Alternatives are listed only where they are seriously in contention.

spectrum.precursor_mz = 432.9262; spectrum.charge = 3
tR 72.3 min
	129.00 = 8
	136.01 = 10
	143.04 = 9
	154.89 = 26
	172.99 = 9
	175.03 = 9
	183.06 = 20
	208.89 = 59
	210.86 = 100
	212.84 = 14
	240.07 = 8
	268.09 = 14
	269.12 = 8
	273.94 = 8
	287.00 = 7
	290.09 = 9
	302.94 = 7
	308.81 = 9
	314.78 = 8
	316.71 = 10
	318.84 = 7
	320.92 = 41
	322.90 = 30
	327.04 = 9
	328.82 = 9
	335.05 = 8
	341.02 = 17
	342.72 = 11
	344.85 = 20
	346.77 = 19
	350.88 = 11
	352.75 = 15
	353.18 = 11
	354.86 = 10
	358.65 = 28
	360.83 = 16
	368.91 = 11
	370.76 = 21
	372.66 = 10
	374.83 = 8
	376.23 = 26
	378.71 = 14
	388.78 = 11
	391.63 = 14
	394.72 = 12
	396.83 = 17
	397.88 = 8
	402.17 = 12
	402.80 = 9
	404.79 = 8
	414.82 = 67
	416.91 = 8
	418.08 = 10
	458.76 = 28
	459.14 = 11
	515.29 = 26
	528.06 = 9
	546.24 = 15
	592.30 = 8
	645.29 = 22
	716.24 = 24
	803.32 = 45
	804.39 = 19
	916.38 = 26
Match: LGPLISAVQKDR
Confidence: confident
Also possible: none found
Theoretical neutral mass: 1295.7561 Da | Precursor mass error: +0.5 ppm | Backbone bonds with an ion: 10 of 11 | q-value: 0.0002 | Protein: Aldehyde dehydrogenase family protein (H16_A1919, Q0KAF1) | Location: 318-329 | Measured neutral mass: 1295.757 Da | Order not shown by the fragments: G2-P3
Ion assignments:
mz,ion
803.32,y7
458.76,y8(2+)
358.65,y6(2+)
515.29,y9(2+)
916.38,y8
376.23,b8(2+) or y10(3+)
716.24,y6
645.29,y5
804.39,y7 isotope
546.24,y4
268.09,b3
402.17,y7(2+)
353.18,a4
418.08,y3
175.03,y1
143.04,a2
290.09,y2
240.07,a3
592.30,y11(2+)

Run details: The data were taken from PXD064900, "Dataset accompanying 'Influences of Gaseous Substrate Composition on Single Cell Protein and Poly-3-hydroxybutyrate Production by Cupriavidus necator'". Material from Cupriavidus necator H16 was analysed. Cupriavidus necator was grown in bioreactors on different H2:CO2 gas ratios (1:1, 3:1, 8:1) to study single cell protein and PHB production. Cell pellets were sampled on days 0, 1 and 7 for label-free proteomics to compare protein expression across gas ratios and time. Sample conditions: strain: H16 (ATCC 17699); material: cell pellet; medium: defined minimal medium DSM 55 modified. Digestion protease: trypsin. Instrument | Orbitrap Fusion Lumos. MS2 resolution: low (0.5 m/z tolerance).